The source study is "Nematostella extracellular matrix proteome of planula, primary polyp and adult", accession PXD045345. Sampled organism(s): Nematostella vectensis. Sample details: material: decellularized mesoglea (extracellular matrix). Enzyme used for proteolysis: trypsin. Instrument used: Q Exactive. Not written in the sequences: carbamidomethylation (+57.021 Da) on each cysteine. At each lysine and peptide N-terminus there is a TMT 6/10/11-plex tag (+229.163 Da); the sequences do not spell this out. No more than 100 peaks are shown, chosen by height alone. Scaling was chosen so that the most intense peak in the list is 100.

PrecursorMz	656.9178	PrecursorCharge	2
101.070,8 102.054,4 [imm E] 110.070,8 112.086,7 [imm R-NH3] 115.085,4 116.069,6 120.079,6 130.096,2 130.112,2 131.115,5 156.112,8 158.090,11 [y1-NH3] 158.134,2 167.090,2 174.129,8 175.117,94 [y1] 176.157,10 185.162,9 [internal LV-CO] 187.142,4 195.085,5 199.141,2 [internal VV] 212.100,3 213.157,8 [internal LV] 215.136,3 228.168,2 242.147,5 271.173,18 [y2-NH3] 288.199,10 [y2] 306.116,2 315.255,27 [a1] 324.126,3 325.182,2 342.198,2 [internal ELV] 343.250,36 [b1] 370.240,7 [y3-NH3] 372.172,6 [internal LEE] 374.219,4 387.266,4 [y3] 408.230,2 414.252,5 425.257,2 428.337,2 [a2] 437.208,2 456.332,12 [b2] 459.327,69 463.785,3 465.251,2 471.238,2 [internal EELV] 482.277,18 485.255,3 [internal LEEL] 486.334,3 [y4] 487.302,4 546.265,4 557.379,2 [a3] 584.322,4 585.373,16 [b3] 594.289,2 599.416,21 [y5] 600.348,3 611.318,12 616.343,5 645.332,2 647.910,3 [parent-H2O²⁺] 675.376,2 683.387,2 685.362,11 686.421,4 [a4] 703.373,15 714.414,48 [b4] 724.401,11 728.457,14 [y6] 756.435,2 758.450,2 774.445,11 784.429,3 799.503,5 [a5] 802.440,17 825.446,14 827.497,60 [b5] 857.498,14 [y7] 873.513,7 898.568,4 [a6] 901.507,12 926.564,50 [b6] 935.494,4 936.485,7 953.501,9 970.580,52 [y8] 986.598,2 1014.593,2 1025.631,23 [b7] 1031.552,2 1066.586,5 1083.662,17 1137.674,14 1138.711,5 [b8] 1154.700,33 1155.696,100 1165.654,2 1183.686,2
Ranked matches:
  ILEELVVLR: very high
Mods: only the fixed ones | Formula: C58[13C]4H110N13[15N]O16 | Calculated mass: 1311.8329 Da | Share of listed intensity explained: 52% | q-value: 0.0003 | Species: Nematostella vectensis | Precursor neutral mass: 1311.821 Da | Order not shown by the fragments: none